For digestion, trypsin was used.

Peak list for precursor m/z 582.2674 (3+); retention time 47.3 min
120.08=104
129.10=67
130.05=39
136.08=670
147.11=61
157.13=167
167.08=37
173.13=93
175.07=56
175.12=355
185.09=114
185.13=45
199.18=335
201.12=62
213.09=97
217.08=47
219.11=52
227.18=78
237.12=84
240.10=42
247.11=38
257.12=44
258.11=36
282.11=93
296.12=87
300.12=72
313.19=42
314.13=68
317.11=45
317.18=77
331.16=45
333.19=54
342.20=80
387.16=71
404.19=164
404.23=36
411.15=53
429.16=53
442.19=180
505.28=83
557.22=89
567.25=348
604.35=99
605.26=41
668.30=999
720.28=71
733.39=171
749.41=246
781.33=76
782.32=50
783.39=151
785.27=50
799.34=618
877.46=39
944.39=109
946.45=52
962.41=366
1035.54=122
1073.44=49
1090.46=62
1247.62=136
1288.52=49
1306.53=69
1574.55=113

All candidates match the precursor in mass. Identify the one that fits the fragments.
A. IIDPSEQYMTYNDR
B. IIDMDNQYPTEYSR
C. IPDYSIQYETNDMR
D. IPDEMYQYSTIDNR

A, peptide IIDPSEQYMTYNDR. The matched b and y ions number 12 for A, 3 for B, 1 for C and 2 for D.

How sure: 0.99
Interpreted peaks: 668.30 y5, 136.08 imm. Y, 799.34 y6, 962.41 y7, 175.12 y1, 567.25 y4, 199.18 a2, 442.19 internal PSEQ, 404.19 y3, 783.39 b7, 185.09 internal PS, 944.39 y7-H2O, 213.09 internal DP, 282.11 internal DPS-H2O, 296.12 internal PSE-H2O, 342.20 b3, 227.18 b2, 781.33 y6-H2O, 300.12 internal DPS, 387.16 y3-NH3, 1306.53 y10, 314.13 internal PSE, 1090.46 y8, 429.16 internal DPSE, 946.45 b8, 1288.52 y10-H2O, 1073.44 y8-NH3, 217.08 internal SE, 240.10 internal EQ-H2O, 605.26 internal PSEQY, 167.08 internal PS-H2O, 258.11 internal EQ
Probable second peptide in the scan: AISLNPDSAQPYKWR (3+, m/z 582.64): 185.13 b2, 749.41 y5, 877.46 y6, 1035.54 y8, 1247.62 y10